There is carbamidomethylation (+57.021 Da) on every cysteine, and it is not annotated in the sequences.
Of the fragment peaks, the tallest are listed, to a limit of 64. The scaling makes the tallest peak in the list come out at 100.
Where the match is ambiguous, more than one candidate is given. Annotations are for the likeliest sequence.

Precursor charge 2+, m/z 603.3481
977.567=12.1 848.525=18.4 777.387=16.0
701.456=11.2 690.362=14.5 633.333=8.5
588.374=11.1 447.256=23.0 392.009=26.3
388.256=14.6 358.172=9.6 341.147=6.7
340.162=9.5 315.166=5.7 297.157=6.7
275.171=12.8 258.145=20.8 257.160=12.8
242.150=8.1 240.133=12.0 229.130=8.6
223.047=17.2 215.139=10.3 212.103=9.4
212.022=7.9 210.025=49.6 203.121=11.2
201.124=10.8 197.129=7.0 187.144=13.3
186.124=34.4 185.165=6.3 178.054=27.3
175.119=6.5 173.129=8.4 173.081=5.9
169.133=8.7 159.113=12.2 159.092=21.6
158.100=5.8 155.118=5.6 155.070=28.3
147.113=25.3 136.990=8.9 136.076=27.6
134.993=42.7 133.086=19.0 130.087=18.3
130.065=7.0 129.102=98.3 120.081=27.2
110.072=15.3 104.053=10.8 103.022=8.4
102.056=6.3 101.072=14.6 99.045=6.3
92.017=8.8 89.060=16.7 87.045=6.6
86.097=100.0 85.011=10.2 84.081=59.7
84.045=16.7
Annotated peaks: 84.05 = imm E-H2O, 84.08 = imm K-NH3, 86.10 = imm L/I, 101.07 = imm Q, 102.06 = imm E, 120.08 = imm F, 129.10 = y1-H2O, 130.09 = y1-NH3, 147.11 = y1, 212.10 = b2-NH3, 229.13 = b2, 257.16 = y2-H2O, 258.15 = y2-NH3, 275.17 = y2, 340.16 = b3-H2O, 341.15 = b3-NH3, 358.17 = b3, 388.26 = y3, 588.37 = y5, 701.46 = y6, 848.53 = y7, 977.57 = y8
Candidates, best first: {"[+43.0058]-GKEFLSIIQK": 0.85}
PTMs: carbamylation on the N-terminus
Mass error: +0.1 ppm
Cleavages seen: 7 of 9
Neutral mass: 1204.682 Da
Order not fixed by the main ion series: G1-K2, S6-I7

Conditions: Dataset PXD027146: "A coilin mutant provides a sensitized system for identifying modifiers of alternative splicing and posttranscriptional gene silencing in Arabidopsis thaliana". The sample material stems from Arabidopsis thaliana. 2-week-old seedlings ground in liquid nitrogen, extracted in SPII+ buffer, anti-FLAG M2 or RFP-trap magnetic bead IP; digested peptides run on an Ultimate 3000 nanoLC with a 90 min gradient on a Q Exactive; Proteome Discoverer search against Araport11. Recorded for this sample: strain: Col-0; material: seedlings; time: 2 weeks old. The enzyme used for digestion was trypsin. Tandem mass spectra were obtained on Q Exactive by means of HCD fragmentation.